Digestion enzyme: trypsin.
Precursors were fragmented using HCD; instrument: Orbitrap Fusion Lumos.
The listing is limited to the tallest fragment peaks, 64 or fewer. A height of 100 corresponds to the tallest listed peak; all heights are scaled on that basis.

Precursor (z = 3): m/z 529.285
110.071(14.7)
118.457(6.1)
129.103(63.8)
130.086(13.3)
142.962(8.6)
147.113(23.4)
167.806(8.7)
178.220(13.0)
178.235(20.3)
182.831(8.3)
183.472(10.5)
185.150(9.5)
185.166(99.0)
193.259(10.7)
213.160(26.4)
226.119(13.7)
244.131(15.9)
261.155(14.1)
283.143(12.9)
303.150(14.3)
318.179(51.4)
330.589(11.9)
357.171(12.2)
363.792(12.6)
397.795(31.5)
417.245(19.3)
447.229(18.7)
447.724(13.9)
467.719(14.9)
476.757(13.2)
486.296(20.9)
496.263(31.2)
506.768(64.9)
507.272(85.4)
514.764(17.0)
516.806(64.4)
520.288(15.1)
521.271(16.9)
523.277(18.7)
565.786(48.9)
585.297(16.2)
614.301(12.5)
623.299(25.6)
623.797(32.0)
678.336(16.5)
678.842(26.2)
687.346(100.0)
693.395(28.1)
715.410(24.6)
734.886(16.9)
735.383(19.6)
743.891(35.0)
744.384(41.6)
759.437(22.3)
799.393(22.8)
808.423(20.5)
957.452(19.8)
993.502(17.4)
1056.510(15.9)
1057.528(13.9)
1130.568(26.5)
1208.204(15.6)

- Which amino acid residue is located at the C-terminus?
  That is lysine (K).

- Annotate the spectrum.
  147.113  y1
261.155  y2
318.179  y3
417.245  y4
693.395  y6
808.423  y7
993.502  y9
1130.568  y10
565.786  y10(2+)
623.299  y11(2+)
687.346  y12(2+)
743.891  y13(2+)
496.263  y13(3+)
213.160  b2
447.229  b8(2+)
1056.510  b9
585.297  b10(2+)
129.103  y1-H2O
130.086  y1-NH3
244.131  y2-NH3
678.336  y12-H2O(2+)
734.886  y13-H2O(2+)
735.383  y13-NH3(2+)
185.166  a2
523.277  precursor-H2O(3+)
110.071  immonium H
623.797  y11(2+) 13C
678.842  y12-H2O(2+) 13C

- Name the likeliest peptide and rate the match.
    VLKN(+0.98)HGQDYLVGNK	0.98